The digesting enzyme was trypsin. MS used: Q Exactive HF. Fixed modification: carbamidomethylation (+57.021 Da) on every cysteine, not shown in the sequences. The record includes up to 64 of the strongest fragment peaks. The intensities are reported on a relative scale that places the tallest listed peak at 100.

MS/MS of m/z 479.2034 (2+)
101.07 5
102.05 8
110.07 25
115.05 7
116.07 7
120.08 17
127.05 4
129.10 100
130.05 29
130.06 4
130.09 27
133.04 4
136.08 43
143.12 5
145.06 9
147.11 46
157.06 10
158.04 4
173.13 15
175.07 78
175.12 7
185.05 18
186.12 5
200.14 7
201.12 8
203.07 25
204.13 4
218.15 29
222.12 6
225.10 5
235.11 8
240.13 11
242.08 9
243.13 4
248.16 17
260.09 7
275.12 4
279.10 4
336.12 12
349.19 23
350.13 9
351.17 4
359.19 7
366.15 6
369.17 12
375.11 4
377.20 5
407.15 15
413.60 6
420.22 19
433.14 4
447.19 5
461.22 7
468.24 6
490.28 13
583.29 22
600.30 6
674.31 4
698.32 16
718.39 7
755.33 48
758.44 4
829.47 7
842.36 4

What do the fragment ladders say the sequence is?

Precursor neutral mass is 956.392 Da (m/z 479.2034, charge state 2+).

For the y series, read from the C-terminus and start from water plus a proton (19.018):
y1 147.11: +128.09 = K
y2 218.15: +71.04 = A
y3 349.19: +131.04 = M
y4 420.22: +71.03 = A
y5 583.29: +163.07 = Y
y6 698.32: +115.03 = D
y7 755.33: +57.01 = G
y8 842.36: +87.03 = S
Gap between the last y ion and the whole peptide (MH+): 115.04 = D

The b series goes from the N-terminus, and its starting value is a proton (1.007):
b2 203.07: +202.06 = a gap consistent with A + M, or D + S
b3 260.09: +57.02 = G
b4 375.11: +115.02 = D

The spectrum matches DSGDYAMAK, whose calculated mass is 956.391 Da.

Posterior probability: 99%
Labelled peaks: internal-SG-H2O (127.05), y1-H2O (129.10), y1-NH3 (130.09), imm Y (136.08), internal-SG (145.06), y1 (147.11), a2 (175.07), b2-H2O (185.05), y2-H2O (200.14), y2-NH3 (201.12), b2 (203.07), y2 (218.15), internal-YA (235.11), b3-H2O (242.08), b3 (260.09), internal-DY (279.10), internal-GDY (336.12), y3 (349.19), internal-DYA (350.13), internal-YAM (366.15), b4 (375.11), internal-GDYA (407.15), y4 (420.22), y5 (583.29), y6 (698.32), y7 (755.33), y8 (842.36)